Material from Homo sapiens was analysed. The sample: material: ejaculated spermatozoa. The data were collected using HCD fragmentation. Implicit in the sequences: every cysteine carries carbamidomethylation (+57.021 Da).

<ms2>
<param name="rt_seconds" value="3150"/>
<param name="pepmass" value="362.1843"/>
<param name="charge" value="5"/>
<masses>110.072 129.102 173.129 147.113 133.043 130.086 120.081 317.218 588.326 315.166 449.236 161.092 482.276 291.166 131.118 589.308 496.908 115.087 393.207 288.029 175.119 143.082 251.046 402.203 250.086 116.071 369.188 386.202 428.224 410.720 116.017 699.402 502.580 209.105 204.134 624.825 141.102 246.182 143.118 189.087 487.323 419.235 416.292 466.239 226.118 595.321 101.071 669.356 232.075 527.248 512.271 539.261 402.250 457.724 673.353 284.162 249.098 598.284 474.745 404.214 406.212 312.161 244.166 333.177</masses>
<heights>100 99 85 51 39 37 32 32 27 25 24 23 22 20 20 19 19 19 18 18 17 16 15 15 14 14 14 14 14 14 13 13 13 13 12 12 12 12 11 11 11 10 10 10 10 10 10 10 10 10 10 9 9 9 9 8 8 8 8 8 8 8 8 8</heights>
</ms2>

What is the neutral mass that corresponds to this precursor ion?
1805.885 Da, the result of (m/z minus 1.00728) times 5.

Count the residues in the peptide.
Length: 16 residues.

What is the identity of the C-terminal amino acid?
K (lysine).

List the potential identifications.
#1 TSLCPAHQDKLQHGSK | firm, 99%

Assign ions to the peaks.
110.072 [Imm-H] | 129.102 [y1-H2O] | 147.113 [y1] | 133.043 [Imm-C(cam)] | 130.086 [y1-NH3] | 449.236 [y12³⁺] | 161.092 [a2] | 291.166 [y3] | 589.308 [y10²⁺] | 393.207 [y10³⁺] | 428.224 [y4] | 502.580 [y13³⁺] | 624.825 [y11²⁺] | 189.087 [b2] | 101.071 [Imm-Q] | 539.261 [y5-NH3] | 673.353 [y12²⁺] | 284.162 [b3-H2O]

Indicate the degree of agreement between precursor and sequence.
The mass error is +0.5 ppm, as the calculated m/z is 362.1841.

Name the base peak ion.
For m/z 110.072, the assignment is Imm-H: the immonium ion of histidine.

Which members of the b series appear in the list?
b2.

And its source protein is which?
Semenogelin-1 (SEMG1, P04279), residues 236 to 251.